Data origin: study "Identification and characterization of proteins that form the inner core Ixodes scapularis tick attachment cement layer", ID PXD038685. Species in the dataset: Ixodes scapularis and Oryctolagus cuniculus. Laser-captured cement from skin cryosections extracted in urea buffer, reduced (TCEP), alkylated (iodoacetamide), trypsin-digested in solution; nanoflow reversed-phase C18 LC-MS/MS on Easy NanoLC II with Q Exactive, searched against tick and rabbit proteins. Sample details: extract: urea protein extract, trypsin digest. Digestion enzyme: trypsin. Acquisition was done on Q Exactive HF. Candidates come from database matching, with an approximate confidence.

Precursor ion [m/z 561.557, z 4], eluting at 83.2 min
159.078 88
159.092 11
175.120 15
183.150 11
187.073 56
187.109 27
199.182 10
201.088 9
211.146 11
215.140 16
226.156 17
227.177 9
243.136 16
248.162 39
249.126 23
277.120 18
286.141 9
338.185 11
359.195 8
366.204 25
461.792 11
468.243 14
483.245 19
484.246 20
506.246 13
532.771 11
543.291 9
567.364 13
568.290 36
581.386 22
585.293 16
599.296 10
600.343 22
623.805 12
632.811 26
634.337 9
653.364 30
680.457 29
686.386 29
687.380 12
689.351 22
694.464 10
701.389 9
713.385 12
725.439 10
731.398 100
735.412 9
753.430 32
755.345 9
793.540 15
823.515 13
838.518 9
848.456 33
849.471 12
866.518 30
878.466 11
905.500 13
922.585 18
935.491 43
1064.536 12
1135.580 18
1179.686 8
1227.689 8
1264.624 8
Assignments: y2 248.162, y4 506.246, y5 634.337, y6 731.398, y6++ 366.204, y7 878.466, y8 935.491, y8++ 468.243, y9 1064.536, y9++ 532.771, y10 1135.580, y10++ 568.290, y11 1264.624, y11++ 632.811, y12++ 689.351, y17+++ 653.364, y18+++ 686.386, b2 187.073, b3 286.141, b5 543.291, b7 753.430, b8 866.518, b11 1179.686, y3-H2O 359.195, y6-H2O 713.385, y11-H2O++ 623.805, b7-H2O 735.412, a2 159.078, a7 725.439, a8 838.518, internal-PL-CO 183.150, internal-LI-CO 199.182, internal-EA 201.088, internal-PL 211.146, internal-IE-CO 215.140, internal-PK 226.156, internal-LI 227.177, internal-IE 243.136, internal-PKEE 484.246, internal-PKEET 585.293
Candidate sequences:
1. DAVTRPLIIEAEGFPKEETK [99%]
Theoretical neutral mass: 2242.1845 Da
Intensity explained: 70%
Cleavages seen: 14 of 19
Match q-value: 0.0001